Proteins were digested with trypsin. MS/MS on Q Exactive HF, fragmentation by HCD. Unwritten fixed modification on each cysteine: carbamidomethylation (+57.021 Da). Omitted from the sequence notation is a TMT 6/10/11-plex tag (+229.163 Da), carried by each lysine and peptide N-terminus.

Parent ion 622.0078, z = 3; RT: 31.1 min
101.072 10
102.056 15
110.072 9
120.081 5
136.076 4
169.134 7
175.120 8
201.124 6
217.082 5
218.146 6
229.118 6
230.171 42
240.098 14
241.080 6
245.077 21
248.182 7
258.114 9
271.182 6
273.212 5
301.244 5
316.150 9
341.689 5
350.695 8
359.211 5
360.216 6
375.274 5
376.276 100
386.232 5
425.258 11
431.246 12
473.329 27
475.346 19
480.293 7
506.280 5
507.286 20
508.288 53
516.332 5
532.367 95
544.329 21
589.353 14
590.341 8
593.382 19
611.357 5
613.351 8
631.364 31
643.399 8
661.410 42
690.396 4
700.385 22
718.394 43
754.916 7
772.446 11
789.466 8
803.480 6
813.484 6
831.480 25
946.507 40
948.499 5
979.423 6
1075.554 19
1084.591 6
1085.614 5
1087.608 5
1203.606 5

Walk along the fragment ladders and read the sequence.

Precursor neutral mass is 1863.002 Da (m/z 622.0078, charge state 3+).

y ladder, read from the C-terminal end, beginning with water plus a proton (19.018):
y1 376.276: +357.258 = K(+229.16)
y2 475.346: +99.070 = V
y3 532.367: +57.021 = G
y4 661.410: +129.043 = E
y5 789.466: +128.056 = Q
From the end of the y ladder to the whole peptide (MH+): 1074.54 = an unread stretch

b series from the N-terminal end, starting value H+ (1.007):
b2 431.246: +430.239 = possibly N + S, after taking off the terminal +229.16 (order not shown)
b3 544.329: +113.083 = L/I
b4 631.364: +87.035 = S
b5 718.394: +87.030 = S
b6 831.480: +113.086 = L/I
b7 946.507: +115.027 = D
b8 1075.554: +129.047 = E
b9 1203.606: +128.052 = Q

Putting the steps together: (430.239 Da)LSSLDEQEGVK. This is not a full sequence. Any L could be I.

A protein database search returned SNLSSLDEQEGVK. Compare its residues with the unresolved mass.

The gap of 430.239 is (tmt)-SN, calculated 430.238.
Total: 1862.999 Da calculated, 1863.002 Da from the precursor.

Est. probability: 99%
Peaks accounted for: 101.072 immonium Q; 102.056 immonium E; 201.124 int. LS; 217.082 int. DE-CO; 229.118 int. LD; 230.171 intact tag; 245.077 int. DE; 316.150 int. SLD; 376.276 y1; 386.232 y5-H2O(2+); 431.246 b2; 475.346 y2; 516.332 a3; 532.367 y3; 544.329 b3; 613.351 b4-H2O; 631.364 b4; 643.399 y4-H2O; 661.410 y4; 690.396 a5; 700.385 b5-H2O; 718.394 b5; 772.446 y5-NH3; 789.466 y5; 803.480 a6; 831.480 b6; 946.507 b7; 1075.554 b8; 1203.606 b9